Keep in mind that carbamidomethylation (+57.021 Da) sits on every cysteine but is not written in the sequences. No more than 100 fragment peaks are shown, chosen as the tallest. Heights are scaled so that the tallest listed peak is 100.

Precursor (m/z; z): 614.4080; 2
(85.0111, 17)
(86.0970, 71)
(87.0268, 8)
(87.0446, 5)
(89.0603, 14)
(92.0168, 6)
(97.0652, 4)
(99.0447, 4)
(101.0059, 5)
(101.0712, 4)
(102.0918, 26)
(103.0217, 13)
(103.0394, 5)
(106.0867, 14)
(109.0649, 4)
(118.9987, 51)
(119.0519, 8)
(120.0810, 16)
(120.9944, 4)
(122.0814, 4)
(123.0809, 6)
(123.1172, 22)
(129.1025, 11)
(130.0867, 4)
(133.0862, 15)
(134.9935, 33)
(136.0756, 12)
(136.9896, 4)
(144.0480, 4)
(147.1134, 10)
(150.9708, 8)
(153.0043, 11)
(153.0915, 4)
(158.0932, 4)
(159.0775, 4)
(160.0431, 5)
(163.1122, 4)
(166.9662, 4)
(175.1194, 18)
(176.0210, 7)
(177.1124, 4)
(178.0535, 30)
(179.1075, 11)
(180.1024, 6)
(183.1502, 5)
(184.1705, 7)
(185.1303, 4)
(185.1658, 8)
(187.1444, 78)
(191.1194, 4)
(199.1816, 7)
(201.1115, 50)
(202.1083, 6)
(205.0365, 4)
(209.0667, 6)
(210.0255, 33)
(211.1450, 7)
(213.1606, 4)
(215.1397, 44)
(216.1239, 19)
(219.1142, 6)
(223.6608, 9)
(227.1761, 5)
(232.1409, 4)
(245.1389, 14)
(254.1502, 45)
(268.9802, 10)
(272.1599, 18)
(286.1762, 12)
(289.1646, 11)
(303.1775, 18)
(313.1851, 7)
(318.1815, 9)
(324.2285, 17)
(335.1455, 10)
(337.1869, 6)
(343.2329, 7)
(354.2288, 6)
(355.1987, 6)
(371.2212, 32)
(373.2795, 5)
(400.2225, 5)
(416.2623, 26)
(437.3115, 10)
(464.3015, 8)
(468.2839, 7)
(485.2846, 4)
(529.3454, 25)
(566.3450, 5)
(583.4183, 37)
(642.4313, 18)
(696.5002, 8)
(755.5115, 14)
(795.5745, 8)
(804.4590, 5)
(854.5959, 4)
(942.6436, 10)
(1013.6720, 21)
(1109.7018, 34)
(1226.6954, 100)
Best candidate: TLAFVIPILIK
Confidence: 99%
Mods: none; Elemental formula: C62H106N12O13; Calculated mass: 1226.8002 Da; Share of listed intensity explained: 26%; Cleavages seen: 7 of 10; Protein's organism: Saccharomyces cerevisiae; Observed mass: 1226.801 Da
Peaks accounted for:
m/z 86.10: imm(L/I)
m/z 120.08: imm(F)
m/z 129.10: y1-H2O
m/z 130.09: y1-NH3
m/z 147.11: y1
m/z 187.14: a2
m/z 215.14: b2
m/z 286.18: b3
m/z 318.18: AFV internal
m/z 324.23: IPI internal
m/z 373.28: y3
m/z 437.31: IPIL internal
m/z 583.42: y5
m/z 696.50: y6
m/z 795.57: y7
m/z 942.64: y8
m/z 1013.67: y9

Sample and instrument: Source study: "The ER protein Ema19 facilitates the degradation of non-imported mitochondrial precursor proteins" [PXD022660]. Species in the dataset: Chlamydomonas reinhardtii and Saccharomyces cerevisiae. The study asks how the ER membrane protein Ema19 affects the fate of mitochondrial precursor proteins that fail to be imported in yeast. Sample conditions: material: cell lysate; medium: full medium with 2% glucose; extract: GFP-Trap co-immunoprecipitation, on-bead tryptic digest. The peptides result from digestion with trypsin. Measurements were performed with Q Exactive HF as the instrument. Charge deconvolution was applied to those fragments whose charge was readable.